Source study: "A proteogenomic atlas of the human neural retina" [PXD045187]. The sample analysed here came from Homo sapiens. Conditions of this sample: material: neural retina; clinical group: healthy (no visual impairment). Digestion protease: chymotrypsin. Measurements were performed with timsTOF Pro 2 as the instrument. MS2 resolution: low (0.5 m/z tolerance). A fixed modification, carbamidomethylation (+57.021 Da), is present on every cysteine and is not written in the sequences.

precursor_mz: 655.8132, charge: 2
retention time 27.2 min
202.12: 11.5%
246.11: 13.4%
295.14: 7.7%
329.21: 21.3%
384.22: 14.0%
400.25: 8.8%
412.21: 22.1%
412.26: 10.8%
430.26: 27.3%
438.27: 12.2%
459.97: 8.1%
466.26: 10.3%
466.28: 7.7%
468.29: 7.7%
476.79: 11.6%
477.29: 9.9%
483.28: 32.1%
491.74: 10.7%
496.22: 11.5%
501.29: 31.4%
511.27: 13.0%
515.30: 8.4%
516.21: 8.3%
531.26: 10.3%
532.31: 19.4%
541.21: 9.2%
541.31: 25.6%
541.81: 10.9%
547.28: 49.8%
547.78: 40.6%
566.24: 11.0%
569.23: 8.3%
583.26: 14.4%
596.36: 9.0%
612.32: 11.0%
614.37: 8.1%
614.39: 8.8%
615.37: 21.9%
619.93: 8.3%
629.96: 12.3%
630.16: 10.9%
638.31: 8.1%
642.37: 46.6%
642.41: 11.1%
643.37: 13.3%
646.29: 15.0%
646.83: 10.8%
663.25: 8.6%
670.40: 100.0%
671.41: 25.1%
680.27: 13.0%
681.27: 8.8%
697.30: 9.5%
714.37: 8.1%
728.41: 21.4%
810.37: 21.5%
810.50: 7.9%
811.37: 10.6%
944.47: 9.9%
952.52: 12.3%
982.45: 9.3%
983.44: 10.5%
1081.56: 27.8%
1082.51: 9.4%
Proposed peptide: SAAVTALNSESNF
Assignment confidence: 99%
Precursor mass error: -2.4 ppm
Protein match: Citrate synthase, mitochondrial (CS, O75390)
Location: 169-181
Protein's organism: Homo sapiens
Stretches of unproven order: S1-A3, S11-F13
Peak identities:
202.12: a3
329.21: b4
412.21: b5-18
430.26: b5
483.28: b6-18
496.22: y4
501.29: b6
566.24: y5-17
583.26: y5
596.36: b7-18
614.39: b7
646.83: precursor-18(2+)
680.27: y6-17
697.30: y6
728.41: b8
810.37: y7
944.47: b10
982.45: y9
1081.56: y10
1082.51: y10 13C